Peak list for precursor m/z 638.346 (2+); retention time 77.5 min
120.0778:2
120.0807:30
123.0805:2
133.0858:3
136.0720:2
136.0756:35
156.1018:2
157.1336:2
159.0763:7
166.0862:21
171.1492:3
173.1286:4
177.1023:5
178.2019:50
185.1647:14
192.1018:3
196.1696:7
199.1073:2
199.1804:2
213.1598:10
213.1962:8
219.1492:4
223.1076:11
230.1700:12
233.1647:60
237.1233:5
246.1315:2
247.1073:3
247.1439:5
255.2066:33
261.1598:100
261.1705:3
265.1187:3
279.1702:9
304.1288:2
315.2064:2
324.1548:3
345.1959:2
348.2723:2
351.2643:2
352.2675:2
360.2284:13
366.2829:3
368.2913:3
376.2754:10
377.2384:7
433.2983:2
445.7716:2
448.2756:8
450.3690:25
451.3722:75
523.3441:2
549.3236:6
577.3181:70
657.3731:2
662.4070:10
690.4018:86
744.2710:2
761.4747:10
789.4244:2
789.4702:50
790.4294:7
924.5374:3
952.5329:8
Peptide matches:
1) [TMT6plex]-FAELVYTGF	99%
Mods: a TMT 6/10/11-plex tag on the N-terminus
Share of listed intensity explained: 42%
Bonds covered: 8 of 8
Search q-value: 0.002
From protein: Argininosuccinate synthase (Ass1, P16460)
Precursor neutral mass: 1274.677 Da
Specificity: one end was not made by the enzyme
Residues the ladder does not order: none
Ions assigned: {"y1 +F": 166.0862, "y2 +G": 223.1076, "y3 +T": 324.1548, "b1 +[TMT6plex]-F": 377.2384, "b2 +A": 448.2756, "b3 +E": 577.3181, "b4 +L": 690.4018, "b5 +V": 789.4702, "b6 +Y": 952.5329, "a3": 549.3236, "a4": 662.4070, "a5": 761.4747, "a6": 924.5374, "Imm-F": 120.0807, "Imm-Y": 136.0756, "whole tag": 230.1700}

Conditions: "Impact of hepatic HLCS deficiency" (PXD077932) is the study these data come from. The sample derives from Mus musculus. Sample details: run type: fraction series; material: liver; genotype: Hlcs floxed; time: 24 h fasted; tmt mix: eGFP-injected control and iCre-injected Hlcs liver knockout; fraction: 9. Digestion was done with trypsin. Spectra were recorded on Orbitrap Fusion Lumos using HCD fragmentation.